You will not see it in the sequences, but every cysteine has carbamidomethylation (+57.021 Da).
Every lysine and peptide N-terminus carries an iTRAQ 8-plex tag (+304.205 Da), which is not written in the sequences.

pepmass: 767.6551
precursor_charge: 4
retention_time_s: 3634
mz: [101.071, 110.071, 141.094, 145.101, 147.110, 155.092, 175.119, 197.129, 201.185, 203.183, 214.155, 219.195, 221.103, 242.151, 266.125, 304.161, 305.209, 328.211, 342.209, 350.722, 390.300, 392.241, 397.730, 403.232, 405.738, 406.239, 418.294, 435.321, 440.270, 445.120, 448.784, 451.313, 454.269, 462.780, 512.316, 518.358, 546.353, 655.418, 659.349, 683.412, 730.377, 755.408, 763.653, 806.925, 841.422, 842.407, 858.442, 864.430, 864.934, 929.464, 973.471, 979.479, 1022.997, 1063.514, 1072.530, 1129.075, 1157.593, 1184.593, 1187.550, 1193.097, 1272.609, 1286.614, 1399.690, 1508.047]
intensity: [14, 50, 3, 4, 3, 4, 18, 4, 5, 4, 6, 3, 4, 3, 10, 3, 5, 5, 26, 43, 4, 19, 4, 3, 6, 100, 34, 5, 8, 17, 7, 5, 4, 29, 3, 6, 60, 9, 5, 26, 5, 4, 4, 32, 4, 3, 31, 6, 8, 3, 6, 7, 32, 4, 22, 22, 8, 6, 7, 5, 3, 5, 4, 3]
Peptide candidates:
* LQHQLVSTEDALRDALDQAQQVER, 0.99
Modified residues: only the fixed ones
Formula: C122[13C]7H215N40[15N]O45
Calculated mass: 3066.6001 Da
Bonds covered: 18 of 23
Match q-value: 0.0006
Protein: CAP-GLY domain containing linker protein 2 (Clip2, G3V949)
Protein positions: 987-1010
Marked peaks:
imm Q 101.071
imm H 110.071
y1 175.119
QL-CO internal 214.155
QL internal 242.151
QH internal 266.125
y2 304.161
cleaved tag 305.209
b3^2 342.209
a1 390.300
b4-NH3^2 397.730
y3 403.232
b4^2 406.239
b1 418.294
b5-NH3^2 454.269
b5^2 462.780
b6^2 512.316
a2 518.358
b2 546.353
a3 655.418
y5 659.349
b3 683.412
y6 730.377
b11-NH3^2 755.408
y14^2 806.925
y22^3 841.422
y7 858.442
y15^2 864.430
y15^2 13C 864.934
y8 973.471
y17^2 979.479
y18^2 1022.997
y19-H2O^2 1063.514
y19^2 1072.530
y20^2 1129.075
y10 1157.593
y21-NH3^2 1184.593
y21^2 1193.097
y11 1272.609

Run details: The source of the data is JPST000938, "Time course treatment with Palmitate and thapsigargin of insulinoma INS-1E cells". The sample was sourced from Rattus rattus. Recorded for this sample: material: INS-1E insulinoma cells; strain: INS-1E. Protein cleavage by trypsin. The measurements used LTQ Orbitrap Velos as the mass spectrometer and HCD for fragmentation.